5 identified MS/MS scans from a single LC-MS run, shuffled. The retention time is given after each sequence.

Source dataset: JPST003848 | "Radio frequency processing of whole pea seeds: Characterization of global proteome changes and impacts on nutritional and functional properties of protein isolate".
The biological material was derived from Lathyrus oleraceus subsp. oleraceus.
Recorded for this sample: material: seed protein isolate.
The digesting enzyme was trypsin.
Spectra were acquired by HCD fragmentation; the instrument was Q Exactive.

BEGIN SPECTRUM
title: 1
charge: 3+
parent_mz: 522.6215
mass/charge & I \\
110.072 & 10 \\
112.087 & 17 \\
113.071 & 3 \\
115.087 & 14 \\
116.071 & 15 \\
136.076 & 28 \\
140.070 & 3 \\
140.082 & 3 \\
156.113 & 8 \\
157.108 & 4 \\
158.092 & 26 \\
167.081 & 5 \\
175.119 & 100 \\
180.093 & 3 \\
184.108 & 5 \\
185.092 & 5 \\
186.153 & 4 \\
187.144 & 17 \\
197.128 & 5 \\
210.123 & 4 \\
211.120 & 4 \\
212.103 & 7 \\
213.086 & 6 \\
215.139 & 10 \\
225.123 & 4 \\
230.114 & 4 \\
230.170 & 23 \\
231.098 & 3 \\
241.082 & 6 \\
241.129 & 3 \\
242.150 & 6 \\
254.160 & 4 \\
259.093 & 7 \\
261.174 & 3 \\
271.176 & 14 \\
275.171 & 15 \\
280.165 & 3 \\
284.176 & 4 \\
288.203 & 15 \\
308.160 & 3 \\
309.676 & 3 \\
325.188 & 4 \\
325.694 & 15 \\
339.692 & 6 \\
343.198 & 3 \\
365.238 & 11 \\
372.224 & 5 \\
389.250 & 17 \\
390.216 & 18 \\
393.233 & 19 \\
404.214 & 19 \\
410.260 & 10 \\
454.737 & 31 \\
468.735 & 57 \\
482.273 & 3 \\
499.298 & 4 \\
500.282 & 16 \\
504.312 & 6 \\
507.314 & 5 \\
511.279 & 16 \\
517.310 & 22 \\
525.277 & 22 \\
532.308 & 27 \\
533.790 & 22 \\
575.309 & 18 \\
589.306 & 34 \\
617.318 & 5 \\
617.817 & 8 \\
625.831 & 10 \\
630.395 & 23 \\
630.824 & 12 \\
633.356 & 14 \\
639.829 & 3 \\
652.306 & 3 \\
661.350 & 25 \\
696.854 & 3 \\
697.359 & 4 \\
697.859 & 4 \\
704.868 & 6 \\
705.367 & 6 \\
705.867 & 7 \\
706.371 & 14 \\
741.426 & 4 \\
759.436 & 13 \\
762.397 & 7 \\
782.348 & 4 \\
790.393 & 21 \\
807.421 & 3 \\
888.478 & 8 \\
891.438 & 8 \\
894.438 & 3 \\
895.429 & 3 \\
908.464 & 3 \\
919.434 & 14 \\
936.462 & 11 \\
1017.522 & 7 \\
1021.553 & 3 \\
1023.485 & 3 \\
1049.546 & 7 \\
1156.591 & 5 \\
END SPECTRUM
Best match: [TMT6plex]-YREEELQTLR [0.99]
Fragment annotation: imm(R-NH3) = 112.087 | imm(Y) = 136.076 | y1-H2O+ = 157.108 | y1-NH3+ = 158.092 | y1+ = 175.119 | internal TL-CO = 187.144 | internal TL-H2O = 197.128 | internal QT-H2O = 212.103 | internal TL = 215.139 | internal QT = 230.114 | whole tag = 230.170 | internal EE-CO = 231.098 | internal EE-H2O = 241.082 | internal LQ = 242.150 | internal EE = 259.093 | y2-NH3+ = 271.176 | b2++ = 275.171 | y2+ = 288.203 | internal LQT-H2O = 325.188 | b3++ = 339.692 | internal LQT = 343.198 | a1+ = 365.238 | y3-NH3+ = 372.224 | y3+ = 389.250 | b1+ = 393.233 | b4++ = 404.214 | b5++ = 468.735 | y4-H2O+ = 499.298 | y4-NH3+ = 500.282 | y4+ = 517.310 | b6++ = 525.277 | b2-NH3+ = 532.308 | b7++ = 589.306 | y5+ = 630.395 | b8-H2O++ = 630.824 | b8++ = 639.829 | b3-NH3+ = 661.350 | y6-H2O+ = 741.426 | y6+ = 759.436 | b4-NH3+ = 790.393 | b4+ = 807.421 | y7+ = 888.478 | a5+ = 908.464 | b5-NH3+ = 919.434 | b5+ = 936.462 | y8+ = 1017.522 | a6+ = 1021.553 | b6+ = 1049.546 | y9-NH3+ = 1156.591
Recorded at 33.6 min

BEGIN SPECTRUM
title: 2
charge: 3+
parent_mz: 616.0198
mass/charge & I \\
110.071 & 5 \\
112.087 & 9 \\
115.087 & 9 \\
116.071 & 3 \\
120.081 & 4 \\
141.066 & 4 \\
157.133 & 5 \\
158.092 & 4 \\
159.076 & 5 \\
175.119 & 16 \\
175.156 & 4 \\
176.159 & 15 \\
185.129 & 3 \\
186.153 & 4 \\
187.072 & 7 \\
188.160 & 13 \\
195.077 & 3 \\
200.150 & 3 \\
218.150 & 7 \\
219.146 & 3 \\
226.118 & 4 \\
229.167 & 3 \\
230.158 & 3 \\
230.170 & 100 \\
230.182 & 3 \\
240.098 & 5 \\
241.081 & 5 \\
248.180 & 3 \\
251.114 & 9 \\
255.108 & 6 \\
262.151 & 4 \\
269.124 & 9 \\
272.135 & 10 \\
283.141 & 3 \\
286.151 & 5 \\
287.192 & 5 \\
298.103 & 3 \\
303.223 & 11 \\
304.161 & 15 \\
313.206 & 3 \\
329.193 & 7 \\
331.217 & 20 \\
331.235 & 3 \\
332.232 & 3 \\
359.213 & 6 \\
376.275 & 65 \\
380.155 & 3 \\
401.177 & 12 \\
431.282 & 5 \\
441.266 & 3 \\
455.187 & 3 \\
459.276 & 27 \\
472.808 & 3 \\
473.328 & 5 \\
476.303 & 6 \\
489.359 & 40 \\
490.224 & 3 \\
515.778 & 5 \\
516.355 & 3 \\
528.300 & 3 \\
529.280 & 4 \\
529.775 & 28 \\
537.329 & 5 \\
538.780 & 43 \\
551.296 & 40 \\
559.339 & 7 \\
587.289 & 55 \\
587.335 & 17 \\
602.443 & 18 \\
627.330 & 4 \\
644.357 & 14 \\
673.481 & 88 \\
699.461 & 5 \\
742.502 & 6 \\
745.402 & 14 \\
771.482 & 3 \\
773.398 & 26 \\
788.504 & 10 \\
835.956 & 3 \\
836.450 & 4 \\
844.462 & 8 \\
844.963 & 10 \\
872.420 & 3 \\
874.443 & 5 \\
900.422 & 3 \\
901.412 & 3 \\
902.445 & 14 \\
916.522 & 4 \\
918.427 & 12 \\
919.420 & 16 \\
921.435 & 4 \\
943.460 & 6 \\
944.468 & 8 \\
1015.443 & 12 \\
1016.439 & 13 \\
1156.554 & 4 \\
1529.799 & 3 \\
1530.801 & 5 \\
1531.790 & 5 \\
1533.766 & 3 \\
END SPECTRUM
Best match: [TMT6plex]-TQQGEERDAIIK[TMT6plex] [0.99]
Fragment annotation: imm(R-NH3) = 112.087 | internal AI-CO = 157.133 | internal GE-CO = 159.076 | internal AI = 185.129 | internal GE = 187.072 | whole tag = 230.170 | internal RD = 272.135 | internal ER = 286.151 | a1+ = 303.223 | b1+ = 331.217 | y1+ = 376.275 | internal ERD = 401.177 | a2+ = 431.282 | b2-H2O+ = 441.266 | b2+ = 459.276 | y6++ = 472.808 | y2+ = 489.359 | b7++ = 529.775 | y7++ = 537.329 | a3+ = 559.339 | b8++ = 587.289 | b3+ = 587.335 | y3+ = 602.443 | b4-NH3+ = 627.330 | b4+ = 644.357 | y4+ = 673.481 | a5+ = 745.402 | y5-NH3+ = 771.482 | b5+ = 773.398 | y5+ = 788.504 | a6+ = 874.443 | b6+ = 902.445
Recorded at 32.3 min

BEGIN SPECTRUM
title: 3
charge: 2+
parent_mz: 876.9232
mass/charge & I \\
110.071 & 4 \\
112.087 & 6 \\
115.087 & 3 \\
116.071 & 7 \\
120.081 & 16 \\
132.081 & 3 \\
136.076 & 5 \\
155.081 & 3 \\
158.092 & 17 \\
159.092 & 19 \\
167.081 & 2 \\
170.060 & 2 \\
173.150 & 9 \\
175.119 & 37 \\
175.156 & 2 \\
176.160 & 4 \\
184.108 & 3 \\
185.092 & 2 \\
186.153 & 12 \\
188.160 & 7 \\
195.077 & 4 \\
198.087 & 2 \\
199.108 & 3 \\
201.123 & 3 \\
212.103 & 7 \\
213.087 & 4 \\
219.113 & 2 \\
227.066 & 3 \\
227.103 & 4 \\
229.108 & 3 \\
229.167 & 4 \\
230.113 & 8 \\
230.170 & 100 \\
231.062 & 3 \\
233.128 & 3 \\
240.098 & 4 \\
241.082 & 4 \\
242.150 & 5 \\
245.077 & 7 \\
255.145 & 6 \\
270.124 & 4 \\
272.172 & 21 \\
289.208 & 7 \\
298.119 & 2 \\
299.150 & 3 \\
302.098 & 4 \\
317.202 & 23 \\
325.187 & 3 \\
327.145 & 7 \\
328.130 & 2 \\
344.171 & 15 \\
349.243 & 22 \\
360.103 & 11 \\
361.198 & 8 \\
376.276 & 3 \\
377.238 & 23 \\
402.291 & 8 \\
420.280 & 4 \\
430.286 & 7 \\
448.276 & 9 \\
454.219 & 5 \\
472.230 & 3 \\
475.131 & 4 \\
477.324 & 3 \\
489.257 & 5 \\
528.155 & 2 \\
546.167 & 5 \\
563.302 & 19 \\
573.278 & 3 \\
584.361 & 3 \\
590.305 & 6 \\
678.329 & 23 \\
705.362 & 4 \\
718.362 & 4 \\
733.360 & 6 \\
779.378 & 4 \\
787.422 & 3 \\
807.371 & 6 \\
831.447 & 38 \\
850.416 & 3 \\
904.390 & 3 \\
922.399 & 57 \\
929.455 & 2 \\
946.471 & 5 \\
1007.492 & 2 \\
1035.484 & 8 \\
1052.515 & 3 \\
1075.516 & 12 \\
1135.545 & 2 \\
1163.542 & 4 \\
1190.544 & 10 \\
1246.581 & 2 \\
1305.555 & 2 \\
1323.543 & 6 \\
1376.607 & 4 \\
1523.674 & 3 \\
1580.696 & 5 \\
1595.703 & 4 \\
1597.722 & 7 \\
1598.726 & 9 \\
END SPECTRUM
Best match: [TMT6plex]-FADDEDLQTQWR [0.99]
Fragment annotation: imm(R-NH3) = 112.087 | imm(F) = 120.081 | y1-NH3+ = 158.092 | imm(W) = 159.092 | y1+ = 175.119 | internal QT-H2O = 212.103 | internal DE-H2O = 227.066 | internal QT = 230.113 | whole tag = 230.170 | internal DD = 231.062 | internal LQ = 242.150 | internal DE = 245.077 | internal ADD = 302.098 | y2-NH3+ = 344.171 | a1+ = 349.243 | internal DDE = 360.103 | y2+ = 361.198 | b1+ = 377.238 | a2+ = 420.280 | b2+ = 448.276 | y3-NH3+ = 472.230 | internal DDED = 475.131 | y3+ = 489.257 | b3+ = 563.302 | y4-NH3+ = 573.278 | y4+ = 590.305 | b4+ = 678.329 | y5+ = 718.362 | a5+ = 779.378 | b5+ = 807.371 | y6+ = 831.447 | b6-H2O+ = 904.390 | b6+ = 922.399 | y7-NH3+ = 929.455 | y7+ = 946.471 | a7+ = 1007.492 | b7+ = 1035.484 | y8+ = 1075.516 | a8+ = 1135.545 | b8+ = 1163.542 | y9+ = 1190.544 | b9-H2O+ = 1246.581 | y11+ = 1376.607
Recorded at 54.6 min

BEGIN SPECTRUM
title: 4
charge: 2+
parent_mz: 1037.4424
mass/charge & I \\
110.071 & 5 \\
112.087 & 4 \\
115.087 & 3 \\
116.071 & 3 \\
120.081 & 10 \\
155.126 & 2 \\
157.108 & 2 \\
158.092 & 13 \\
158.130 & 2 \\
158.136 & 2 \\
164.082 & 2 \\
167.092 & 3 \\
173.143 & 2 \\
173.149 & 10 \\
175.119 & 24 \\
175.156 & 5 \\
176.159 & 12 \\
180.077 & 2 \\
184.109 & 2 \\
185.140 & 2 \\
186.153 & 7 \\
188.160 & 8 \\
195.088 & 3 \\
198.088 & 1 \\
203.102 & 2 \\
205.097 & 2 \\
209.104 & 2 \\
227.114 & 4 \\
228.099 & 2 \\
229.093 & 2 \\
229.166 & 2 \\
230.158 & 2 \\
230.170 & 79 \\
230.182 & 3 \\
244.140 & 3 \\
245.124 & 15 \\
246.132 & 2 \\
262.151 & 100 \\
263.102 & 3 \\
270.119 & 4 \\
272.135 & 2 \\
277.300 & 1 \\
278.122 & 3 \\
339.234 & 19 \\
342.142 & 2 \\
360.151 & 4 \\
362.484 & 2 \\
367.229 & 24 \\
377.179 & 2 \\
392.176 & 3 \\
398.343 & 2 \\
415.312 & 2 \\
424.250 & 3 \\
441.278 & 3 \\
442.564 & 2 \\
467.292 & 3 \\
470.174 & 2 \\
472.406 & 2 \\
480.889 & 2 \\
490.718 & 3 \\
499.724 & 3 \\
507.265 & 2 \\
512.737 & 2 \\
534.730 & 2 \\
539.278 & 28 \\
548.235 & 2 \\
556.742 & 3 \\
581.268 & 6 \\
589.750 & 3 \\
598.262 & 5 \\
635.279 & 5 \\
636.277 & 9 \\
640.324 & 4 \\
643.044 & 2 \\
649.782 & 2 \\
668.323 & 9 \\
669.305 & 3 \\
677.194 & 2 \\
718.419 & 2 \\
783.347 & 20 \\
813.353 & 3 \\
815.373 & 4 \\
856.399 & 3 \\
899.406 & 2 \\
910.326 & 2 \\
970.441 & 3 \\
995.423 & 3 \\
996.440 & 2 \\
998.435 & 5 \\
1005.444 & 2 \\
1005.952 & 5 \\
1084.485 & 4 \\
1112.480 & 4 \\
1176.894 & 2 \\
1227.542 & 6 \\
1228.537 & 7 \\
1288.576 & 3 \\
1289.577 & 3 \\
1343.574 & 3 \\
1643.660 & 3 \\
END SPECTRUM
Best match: [TMT6plex]-HGDEDTNNM[Oxidation]FSGFDSR [0.99]
Fragment annotation: imm(H) = 110.071 | imm(R-NH3) = 112.087 | imm(F) = 120.081 | y1-H2O+ = 157.108 | y1-NH3+ = 158.092 | y1+ = 175.119 | internal GF = 205.097 | internal NN = 229.093 | whole tag = 230.170 | y2-H2O+ = 244.140 | y2-NH3+ = 245.124 | y2+ = 262.151 | internal FD = 263.102 | a1+ = 339.234 | y3-NH3+ = 360.151 | b1+ = 367.229 | y3+ = 377.179 | b2+ = 424.250 | b3+ = 539.278 | b8-NH3++ = 548.235 | b8++ = 556.742 | y5+ = 581.268 | a4+ = 640.324 | b4+ = 668.323 | b5+ = 783.347 | y7+ = 815.373 | a7+ = 970.441 | b7+ = 998.435 | parent-CH4SO++ = 1005.444 | parent-CH4SO++ iso1 = 1005.952 | a8+ = 1084.485 | b8+ = 1112.480 | y11-CH4SO+ = 1227.542 | y11-CH4SO+ iso1 = 1228.537 | y15-CH4SO+ = 1643.660
Recorded at 32.6 min

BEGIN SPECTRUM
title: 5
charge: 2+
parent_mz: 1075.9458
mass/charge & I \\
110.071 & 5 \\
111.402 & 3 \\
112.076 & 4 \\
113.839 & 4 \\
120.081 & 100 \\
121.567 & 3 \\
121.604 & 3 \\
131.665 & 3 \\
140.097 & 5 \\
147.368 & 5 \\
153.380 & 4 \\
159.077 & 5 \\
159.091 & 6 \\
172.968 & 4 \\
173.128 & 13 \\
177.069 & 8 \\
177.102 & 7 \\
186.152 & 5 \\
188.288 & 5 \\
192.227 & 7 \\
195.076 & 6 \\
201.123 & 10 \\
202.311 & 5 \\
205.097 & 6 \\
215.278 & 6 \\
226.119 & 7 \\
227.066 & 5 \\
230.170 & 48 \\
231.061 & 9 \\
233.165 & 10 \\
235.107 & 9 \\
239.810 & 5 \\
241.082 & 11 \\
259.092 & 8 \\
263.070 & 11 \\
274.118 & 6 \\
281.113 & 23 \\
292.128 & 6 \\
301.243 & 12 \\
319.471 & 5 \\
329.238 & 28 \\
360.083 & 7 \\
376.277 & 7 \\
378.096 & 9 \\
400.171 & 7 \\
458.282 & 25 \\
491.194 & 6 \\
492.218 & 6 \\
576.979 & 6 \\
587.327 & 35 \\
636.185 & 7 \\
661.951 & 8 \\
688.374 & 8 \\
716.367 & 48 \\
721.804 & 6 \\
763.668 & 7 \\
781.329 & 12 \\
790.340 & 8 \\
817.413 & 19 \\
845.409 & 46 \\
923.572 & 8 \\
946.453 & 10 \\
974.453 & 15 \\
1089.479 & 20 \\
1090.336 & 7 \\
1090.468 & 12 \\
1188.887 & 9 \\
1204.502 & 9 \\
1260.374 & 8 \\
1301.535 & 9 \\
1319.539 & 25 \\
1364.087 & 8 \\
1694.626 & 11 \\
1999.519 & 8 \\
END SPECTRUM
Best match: [TMT6plex]-VEEEEEDDDM[Oxidation]GFSLFD [0.99]
Fragment annotation: imm(F) = 120.081 | internal SL-CO = 173.128 | internal GF-CO = 177.102 | internal SL = 201.123 | internal GF = 205.097 | whole tag = 230.170 | internal DD = 231.061 | internal FS = 235.107 | internal EE-H2O = 241.082 | internal EE = 259.092 | internal DM[Oxidation] = 263.070 | internal GFS-H2O = 274.118 | y2+ = 281.113 | internal GFS = 292.128 | a1+ = 301.243 | b1+ = 329.238 | internal DDM[Oxidation] = 378.096 | b2+ = 458.282 | b3+ = 587.327 | a4+ = 688.374 | b4+ = 716.367 | a5+ = 817.413 | b5+ = 845.409 | a6+ = 946.453 | b6+ = 974.453 | b7+ = 1089.479 | b8+ = 1204.502 | b9+ = 1319.539
Recorded at 79.2 min